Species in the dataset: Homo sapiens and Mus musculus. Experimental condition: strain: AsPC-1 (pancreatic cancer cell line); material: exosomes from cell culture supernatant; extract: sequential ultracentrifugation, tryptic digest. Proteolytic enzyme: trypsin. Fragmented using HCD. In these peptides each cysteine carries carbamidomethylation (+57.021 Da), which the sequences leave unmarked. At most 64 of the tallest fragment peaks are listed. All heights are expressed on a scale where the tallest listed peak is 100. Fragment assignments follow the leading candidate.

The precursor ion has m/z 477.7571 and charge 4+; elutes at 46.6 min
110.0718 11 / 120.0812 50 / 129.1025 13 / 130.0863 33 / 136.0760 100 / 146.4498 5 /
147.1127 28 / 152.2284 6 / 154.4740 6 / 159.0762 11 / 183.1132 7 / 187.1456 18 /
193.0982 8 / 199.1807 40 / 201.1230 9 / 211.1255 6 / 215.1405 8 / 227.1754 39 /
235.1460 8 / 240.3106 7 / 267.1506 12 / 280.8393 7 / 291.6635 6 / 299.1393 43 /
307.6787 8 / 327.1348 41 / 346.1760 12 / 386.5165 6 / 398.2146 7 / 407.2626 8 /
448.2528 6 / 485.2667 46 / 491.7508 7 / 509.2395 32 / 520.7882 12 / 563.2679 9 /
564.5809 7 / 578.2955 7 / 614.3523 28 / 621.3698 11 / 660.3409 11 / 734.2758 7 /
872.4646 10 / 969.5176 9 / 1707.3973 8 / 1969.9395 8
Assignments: immonium H = 110.0718, immonium F = 120.0812, y1-H2O = 129.1025, y1-NH3 = 130.0863, immonium Y = 136.0760, y1 = 147.1127, VT-H2O internal = 183.1132, TI-CO internal = 187.1456, II-CO internal = 199.1807, VT internal = 201.1230, TI internal = 215.1405, II internal = 227.1754, a2 = 299.1393, b2 = 327.1348, a3 = 398.2146, y3 = 407.2626, y8(2+) = 485.2667, b4-H2O = 509.2395, y9(2+) = 520.7882, PGHRD internal = 563.2679, y10(2+) = 578.2955, y7 = 872.4646, y8 = 969.5176
Peptide candidates:
1) YYVTIIDAPGHRDFIK, very likely, 90%
Elemental formula: C90H134N22O24
Precursor error: +2.7 ppm
Matched intensity: 74%
Backbone bonds with an ion: 7 of 15
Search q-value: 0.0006
Neutral mass: 1906.999 Da